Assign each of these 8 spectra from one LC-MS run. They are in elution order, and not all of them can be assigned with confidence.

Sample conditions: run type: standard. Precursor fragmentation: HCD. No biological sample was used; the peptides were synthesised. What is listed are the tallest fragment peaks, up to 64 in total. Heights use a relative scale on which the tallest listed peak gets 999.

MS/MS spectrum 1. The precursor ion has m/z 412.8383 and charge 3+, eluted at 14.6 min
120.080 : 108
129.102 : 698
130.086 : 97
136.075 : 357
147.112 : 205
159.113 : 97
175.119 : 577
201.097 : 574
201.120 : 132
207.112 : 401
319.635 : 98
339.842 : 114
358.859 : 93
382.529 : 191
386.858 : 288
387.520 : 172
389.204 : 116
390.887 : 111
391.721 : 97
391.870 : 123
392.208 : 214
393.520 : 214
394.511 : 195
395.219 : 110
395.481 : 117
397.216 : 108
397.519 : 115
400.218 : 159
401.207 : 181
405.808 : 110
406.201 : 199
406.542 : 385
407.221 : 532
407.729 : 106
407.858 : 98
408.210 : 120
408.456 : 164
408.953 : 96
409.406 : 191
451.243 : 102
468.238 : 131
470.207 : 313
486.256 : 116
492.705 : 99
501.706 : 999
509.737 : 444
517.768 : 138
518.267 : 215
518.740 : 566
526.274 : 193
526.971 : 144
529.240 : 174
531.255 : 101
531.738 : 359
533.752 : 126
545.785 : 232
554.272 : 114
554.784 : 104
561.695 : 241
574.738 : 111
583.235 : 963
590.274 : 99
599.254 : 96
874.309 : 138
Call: AYKC(+57.02)DEYC(+57.02)K
Reliability: almost certain, 99%
Formula: C52H77N13O18S2; Measured neutral mass: 1235.493 Da
Fragment matches: 147.11 y(1); 470.21 y(3); 599.25 y(4); 874.31 y(6); 501.71 y(7)++; 583.24 y(8)++; 319.64 b(5)++; 129.10 y(1)-H2O; 130.09 y(1)-NH3; 492.71 y(7)-H2O++; 207.11 a(2); 136.08 Y immonium

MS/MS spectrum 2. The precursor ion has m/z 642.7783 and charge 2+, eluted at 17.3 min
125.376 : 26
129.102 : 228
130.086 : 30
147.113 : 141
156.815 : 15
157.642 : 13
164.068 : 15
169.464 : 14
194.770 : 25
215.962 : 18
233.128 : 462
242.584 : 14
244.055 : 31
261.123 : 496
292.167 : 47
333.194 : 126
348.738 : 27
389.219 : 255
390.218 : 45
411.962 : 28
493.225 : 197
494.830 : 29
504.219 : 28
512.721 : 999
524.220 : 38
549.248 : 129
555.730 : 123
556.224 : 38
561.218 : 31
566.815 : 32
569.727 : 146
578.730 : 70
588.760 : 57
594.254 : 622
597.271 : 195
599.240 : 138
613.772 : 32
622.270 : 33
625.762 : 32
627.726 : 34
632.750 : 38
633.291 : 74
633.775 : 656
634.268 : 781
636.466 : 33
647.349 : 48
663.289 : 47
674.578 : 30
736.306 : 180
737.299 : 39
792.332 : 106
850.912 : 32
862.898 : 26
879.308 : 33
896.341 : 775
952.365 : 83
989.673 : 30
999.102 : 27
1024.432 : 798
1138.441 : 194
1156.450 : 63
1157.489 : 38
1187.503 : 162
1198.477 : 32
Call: PYKC(+57.02)NEC(+57.02)WK
Reliability: almost certain, 99%
Formula: C56H81N15O16S2; Measured neutral mass: 1283.542 Da
Fragment matches: 147.11 y(1); 333.19 y(2); 493.23 y(3); 622.27 y(4); 736.31 y(5); 896.34 y(6); 1024.43 y(7); 512.72 y(7)++; 1187.50 y(8); 594.25 y(8)++; 261.12 b(2); 389.22 b(3); 549.25 b(4); 663.29 b(5); 792.33 b(6); 952.37 b(7); 1138.44 b(8); 569.73 b(8)++; 129.10 y(1)-H2O; 130.09 y(1)-NH3; 879.31 y(6)-NH3; 561.22 b(8)-NH3++; 233.13 a(2); 633.78 prec-H2O++; 634.27 prec-NH3++; 292.17 int(YK)

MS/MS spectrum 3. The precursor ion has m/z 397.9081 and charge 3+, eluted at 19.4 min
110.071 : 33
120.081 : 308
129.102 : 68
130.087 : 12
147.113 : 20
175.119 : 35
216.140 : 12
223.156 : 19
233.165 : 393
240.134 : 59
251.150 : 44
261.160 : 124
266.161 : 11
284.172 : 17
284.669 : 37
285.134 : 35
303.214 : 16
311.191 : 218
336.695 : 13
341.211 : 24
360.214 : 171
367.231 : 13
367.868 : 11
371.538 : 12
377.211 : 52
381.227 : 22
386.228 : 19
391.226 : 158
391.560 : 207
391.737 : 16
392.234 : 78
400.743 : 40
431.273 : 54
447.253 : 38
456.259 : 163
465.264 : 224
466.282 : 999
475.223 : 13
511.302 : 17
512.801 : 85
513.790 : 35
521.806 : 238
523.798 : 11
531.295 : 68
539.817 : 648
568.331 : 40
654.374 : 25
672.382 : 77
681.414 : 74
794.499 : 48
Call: IFHLLHQKR
Reliability: almost certain, 99%
Formula: C56H90N18O11; Measured neutral mass: 1190.702 Da
Fragment matches: 175.12 y(1); 303.21 y(2); 431.27 y(3); 216.14 y(3)++; 568.33 y(4); 284.67 y(4)++; 681.41 y(5); 341.21 y(5)++; 794.50 y(6); 466.28 y(7)++; 311.19 y(7)+++; 539.82 y(8)++; 360.21 y(8)+++; 261.16 b(2); 511.30 b(4); 381.23 b(6)++; 233.17 a(2); 392.23 prec-NH3+++; 223.16 int(HL-CO); 251.15 int(HL); 285.13 int(FH); 110.07 H immonium; 120.08 F immonium

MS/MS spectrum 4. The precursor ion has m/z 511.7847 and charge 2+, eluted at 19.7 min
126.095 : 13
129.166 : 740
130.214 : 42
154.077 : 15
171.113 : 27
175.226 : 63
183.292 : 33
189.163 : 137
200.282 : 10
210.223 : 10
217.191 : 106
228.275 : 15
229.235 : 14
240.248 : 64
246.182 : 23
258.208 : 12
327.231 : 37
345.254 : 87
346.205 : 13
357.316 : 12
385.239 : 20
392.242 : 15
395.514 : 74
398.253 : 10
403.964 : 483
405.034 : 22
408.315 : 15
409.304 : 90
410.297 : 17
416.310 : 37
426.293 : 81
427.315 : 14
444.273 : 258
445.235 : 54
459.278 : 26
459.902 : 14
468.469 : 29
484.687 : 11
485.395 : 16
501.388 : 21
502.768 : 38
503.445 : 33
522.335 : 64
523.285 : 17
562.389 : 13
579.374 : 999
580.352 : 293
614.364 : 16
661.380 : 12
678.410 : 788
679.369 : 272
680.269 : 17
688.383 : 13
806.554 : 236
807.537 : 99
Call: SEKVGLYAR
Reliability: about even, 60%
Measured neutral mass: 1021.555 Da
Fragment matches: 661.38 y(6)-NH3

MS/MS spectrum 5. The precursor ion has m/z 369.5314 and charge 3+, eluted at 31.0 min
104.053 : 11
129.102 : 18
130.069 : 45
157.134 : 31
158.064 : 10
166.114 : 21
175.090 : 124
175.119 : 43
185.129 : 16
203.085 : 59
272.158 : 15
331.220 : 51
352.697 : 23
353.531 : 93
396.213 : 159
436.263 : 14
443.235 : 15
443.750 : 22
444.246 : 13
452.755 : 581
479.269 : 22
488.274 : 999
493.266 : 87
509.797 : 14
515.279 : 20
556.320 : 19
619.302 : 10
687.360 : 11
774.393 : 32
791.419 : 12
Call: MALSMIERR
Reliability: almost certain, 99%
Formula: C45H83N15O13S2; Measured neutral mass: 1105.572 Da
Fragment matches: 175.12 y(1); 331.22 y(2); 166.11 y(2)++; 352.70 y(5)++; 791.42 y(6); 396.21 y(6)++; 452.76 y(7)++; 488.27 y(8)++; 203.09 b(2); 443.24 y(3)-NH3; 556.32 y(4)-NH3; 687.36 y(5)-NH3; 774.39 y(6)-NH3; 443.75 y(7)-H2O++; 444.25 y(7)-NH3++; 479.27 y(8)-H2O++; 175.09 a(2); 157.13 int(AL-CO); 185.13 int(AL); 272.16 int(ALS); 104.05 M immonium

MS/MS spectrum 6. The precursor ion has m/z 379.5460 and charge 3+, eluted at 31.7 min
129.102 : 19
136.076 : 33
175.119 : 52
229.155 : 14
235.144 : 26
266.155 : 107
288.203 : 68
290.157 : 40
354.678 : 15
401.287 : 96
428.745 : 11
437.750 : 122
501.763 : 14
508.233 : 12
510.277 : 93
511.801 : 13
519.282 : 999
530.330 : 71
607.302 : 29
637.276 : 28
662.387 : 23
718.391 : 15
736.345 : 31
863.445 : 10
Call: VYRGMELLR
Reliability: almost certain, 99%
Formula: C50H85N15O13S; Measured neutral mass: 1135.616 Da
Fragment matches: 175.12 y(1); 288.20 y(2); 401.29 y(3); 530.33 y(4); 718.39 y(6); 437.75 y(7)++; 519.28 y(8)++; 607.30 b(5); 736.35 b(6); 428.75 y(7)-H2O++; 510.28 y(8)-H2O++; 235.14 a(2); 508.23 int(YRGM); 136.08 Y immonium

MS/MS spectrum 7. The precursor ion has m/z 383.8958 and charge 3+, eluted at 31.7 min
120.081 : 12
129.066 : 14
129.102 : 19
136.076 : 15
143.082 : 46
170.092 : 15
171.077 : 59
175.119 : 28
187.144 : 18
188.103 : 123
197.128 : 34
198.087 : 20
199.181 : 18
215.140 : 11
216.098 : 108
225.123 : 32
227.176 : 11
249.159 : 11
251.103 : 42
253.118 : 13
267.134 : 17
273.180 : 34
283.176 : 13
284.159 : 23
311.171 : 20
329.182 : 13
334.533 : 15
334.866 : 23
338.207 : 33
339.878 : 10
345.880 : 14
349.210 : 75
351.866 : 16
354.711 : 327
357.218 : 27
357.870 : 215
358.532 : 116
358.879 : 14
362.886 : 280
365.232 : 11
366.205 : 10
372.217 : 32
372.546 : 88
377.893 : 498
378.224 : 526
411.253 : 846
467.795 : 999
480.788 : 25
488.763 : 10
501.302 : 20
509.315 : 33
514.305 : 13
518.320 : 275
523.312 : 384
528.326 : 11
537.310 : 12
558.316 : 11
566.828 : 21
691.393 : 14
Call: NTLLYTLRR
Reliability: almost certain, 99%
Formula: C51H88N16O14; Measured neutral mass: 1148.666 Da
Fragment matches: 175.12 y(1); 273.18 y(4)++; 354.71 y(5)++; 411.25 y(6)++; 467.80 y(7)++; 518.32 y(8)++; 345.88 y(8)+++; 216.10 b(2); 329.18 b(3); 528.33 y(4)-NH3; 691.39 y(5)-NH3; 509.32 y(8)-H2O++; 198.09 b(2)-H2O; 311.17 b(3)-H2O; 188.10 a(2); 377.89 prec-H2O+++; 378.22 prec-NH3+++; 187.14 int(TL-CO); 197.13 int(TL-H2O); 199.18 int(LL-CO); 215.14 int(TL); 227.18 int(LL); 136.08 Y immonium

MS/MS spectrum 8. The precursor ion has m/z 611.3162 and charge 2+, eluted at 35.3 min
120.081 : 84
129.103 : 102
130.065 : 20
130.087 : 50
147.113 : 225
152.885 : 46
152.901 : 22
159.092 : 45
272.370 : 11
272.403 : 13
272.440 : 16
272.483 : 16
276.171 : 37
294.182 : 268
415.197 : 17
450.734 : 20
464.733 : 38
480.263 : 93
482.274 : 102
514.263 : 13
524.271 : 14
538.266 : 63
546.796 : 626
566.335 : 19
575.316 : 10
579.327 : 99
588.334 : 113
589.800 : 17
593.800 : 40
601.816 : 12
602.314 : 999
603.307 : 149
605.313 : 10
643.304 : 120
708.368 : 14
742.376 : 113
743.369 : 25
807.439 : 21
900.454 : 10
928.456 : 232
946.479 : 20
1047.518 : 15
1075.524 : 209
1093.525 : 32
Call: EERVEVWFK
Reliability: almost certain, 99%
Formula: C57H84N14O16; Measured neutral mass: 1220.618 Da
Fragment matches: 147.11 y(1); 294.18 y(2); 480.26 y(3); 579.33 y(4); 708.37 y(5); 807.44 y(6); 482.27 y(7)++; 546.80 y(8)++; 415.20 b(3); 514.26 b(4); 643.30 b(5); 742.38 b(6); 928.46 b(7); 464.73 b(7)++; 1075.52 b(8); 538.27 b(8)++; 129.10 y(1)-H2O; 130.09 y(1)-NH3; 276.17 y(2)-H2O; 900.45 a(7); 602.31 prec-H2O++; 120.08 F immonium; 159.09 W immonium